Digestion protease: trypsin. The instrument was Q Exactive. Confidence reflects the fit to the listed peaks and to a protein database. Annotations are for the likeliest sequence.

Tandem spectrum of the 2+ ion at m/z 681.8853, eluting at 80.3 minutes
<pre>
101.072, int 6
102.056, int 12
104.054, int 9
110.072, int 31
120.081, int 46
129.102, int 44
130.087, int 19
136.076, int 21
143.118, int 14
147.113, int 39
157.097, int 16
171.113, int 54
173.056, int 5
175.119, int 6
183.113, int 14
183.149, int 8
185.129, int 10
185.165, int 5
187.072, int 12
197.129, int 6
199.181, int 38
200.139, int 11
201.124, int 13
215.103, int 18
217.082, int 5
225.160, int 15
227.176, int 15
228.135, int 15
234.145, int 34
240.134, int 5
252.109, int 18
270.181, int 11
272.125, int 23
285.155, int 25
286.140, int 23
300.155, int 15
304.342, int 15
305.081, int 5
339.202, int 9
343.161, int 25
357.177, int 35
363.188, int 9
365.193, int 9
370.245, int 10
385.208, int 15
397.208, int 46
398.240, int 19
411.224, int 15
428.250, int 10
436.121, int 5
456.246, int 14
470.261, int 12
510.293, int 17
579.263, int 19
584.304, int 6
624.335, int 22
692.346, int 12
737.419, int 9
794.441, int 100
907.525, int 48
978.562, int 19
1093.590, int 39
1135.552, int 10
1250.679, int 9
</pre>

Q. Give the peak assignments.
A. 147.113 -> y1 +K, 234.145 -> y2 +S, 397.208 -> y3 +Y, 510.293 -> y4 +I, 624.335 -> y5 +N, 737.419 -> y6 +L, 794.441 -> y7 +G, 907.525 -> y8 +L, 978.562 -> y9 +A, 1093.590 -> y10 +D, 171.113 -> b2 +LG, 270.181 -> b3 +V, 385.208 -> b4 +D, 456.246 -> b5 +A, 129.102 -> y1-H2O, 130.087 -> y1-NH3, 143.118 -> a2, 428.250 -> a5, 157.097 -> int. GV, 185.129 -> int. AL, 187.072 -> int. DA, 200.139 -> int. LN-CO, 215.103 -> int. VD, 228.135 -> int. LN, 272.125 -> int. GVD, 285.155 -> int. GLN, 286.140 -> int. VDA, 300.155 -> int. DAL, 343.161 -> int. GVDA, 357.177 -> int. DALG, 398.240 -> int. LGLN, 136.076 -> Y immonium

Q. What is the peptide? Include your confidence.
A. LGVDALGLNIYSK
Estimated probability: 99%